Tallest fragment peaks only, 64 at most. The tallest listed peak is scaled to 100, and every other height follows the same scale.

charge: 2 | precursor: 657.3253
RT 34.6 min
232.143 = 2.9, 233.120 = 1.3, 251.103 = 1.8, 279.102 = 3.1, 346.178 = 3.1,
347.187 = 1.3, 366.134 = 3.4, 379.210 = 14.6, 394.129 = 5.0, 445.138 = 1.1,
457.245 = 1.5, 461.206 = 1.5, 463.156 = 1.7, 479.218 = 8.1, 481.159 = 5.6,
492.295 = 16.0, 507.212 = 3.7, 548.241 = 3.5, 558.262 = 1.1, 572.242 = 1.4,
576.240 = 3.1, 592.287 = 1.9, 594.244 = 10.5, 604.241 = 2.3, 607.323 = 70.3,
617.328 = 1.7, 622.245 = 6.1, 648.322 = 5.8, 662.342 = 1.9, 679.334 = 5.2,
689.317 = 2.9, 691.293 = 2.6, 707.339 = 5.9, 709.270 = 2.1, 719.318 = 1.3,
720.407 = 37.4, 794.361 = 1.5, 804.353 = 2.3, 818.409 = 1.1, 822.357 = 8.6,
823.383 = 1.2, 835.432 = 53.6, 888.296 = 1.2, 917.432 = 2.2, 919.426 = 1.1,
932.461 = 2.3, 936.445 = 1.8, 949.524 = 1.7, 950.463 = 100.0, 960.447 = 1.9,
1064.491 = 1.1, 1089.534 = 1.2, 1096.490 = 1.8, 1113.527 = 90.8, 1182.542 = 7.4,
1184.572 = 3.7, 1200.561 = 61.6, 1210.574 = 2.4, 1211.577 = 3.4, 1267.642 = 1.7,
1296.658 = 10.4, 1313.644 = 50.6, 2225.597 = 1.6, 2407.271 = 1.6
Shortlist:
  LSYDDIDLFGR (0.65)
  LSYDDLDLFGR (0.35)
Labelled peaks (first sequence): y2 (232.143), y3 (379.210), y4 (492.295), y5 (607.323), y6 (720.407), y7 (835.432), y8 (950.463), y9 (1113.527), y10 (1200.561), b4 (479.218), b5 (594.244), b7 (822.357), y7-NH3 (818.409), y8-H2O (932.461), y10-H2O (1182.542), b3-H2O (346.178), b4-H2O (461.206), b6-H2O (689.317), b7-H2O (804.353), b8-H2O (917.432), b9-H2O (1064.491), a7 (794.361), parent-H2O^2+ (648.322), parent (1313.644), int. SY (251.103), int. SYD (366.134), int. YDD (394.129), int. SYDD (481.159), int. YDDI (507.212)

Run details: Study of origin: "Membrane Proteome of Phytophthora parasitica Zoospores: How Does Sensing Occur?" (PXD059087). The origin of the sample is Phytophthora nicotianae. The sample: material: zoospore flagella membrane fraction; time: zoospore stage; medium: V8 liquid medium, then 2% water agar for 7 days, zoospores released in water; extract: membrane-enriched (Mem-PER), SDS-PAGE gel band in-gel tryptic digest. The sample was digested using trypsin. MS used: timsTOF Pro.